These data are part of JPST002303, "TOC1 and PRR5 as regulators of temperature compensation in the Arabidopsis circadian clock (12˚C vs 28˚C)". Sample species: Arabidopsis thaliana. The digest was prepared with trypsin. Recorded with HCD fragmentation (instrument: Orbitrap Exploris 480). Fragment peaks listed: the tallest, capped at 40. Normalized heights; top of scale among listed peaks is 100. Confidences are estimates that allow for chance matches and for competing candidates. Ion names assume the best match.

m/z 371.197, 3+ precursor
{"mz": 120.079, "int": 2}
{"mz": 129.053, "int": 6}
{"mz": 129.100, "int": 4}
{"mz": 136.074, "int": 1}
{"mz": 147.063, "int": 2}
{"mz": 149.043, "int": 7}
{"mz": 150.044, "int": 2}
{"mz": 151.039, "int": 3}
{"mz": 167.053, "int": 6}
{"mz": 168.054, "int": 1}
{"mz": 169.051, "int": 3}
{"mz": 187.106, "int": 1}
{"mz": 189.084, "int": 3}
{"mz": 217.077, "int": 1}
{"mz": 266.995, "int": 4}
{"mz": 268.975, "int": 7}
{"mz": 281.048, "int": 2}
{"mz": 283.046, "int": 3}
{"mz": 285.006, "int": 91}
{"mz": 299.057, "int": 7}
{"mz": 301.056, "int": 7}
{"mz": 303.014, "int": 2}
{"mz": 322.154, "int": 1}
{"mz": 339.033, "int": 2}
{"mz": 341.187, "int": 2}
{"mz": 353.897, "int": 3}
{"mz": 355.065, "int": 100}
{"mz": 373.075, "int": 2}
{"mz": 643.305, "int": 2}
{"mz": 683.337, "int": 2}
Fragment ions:
* 129.10 = y1-H2O
* 187.11 = b2
* 341.19 = y3
* 683.34 = y6
Rank 1: VSELDQVHGK (90%)
Molecular formula: C47H78N14O17
Monoisotopic mass: 1110.5669 Da
Observed mass: 1110.569 Da
Order taken from the database: V1-S2, E3-L4, D5-V7, H8-K10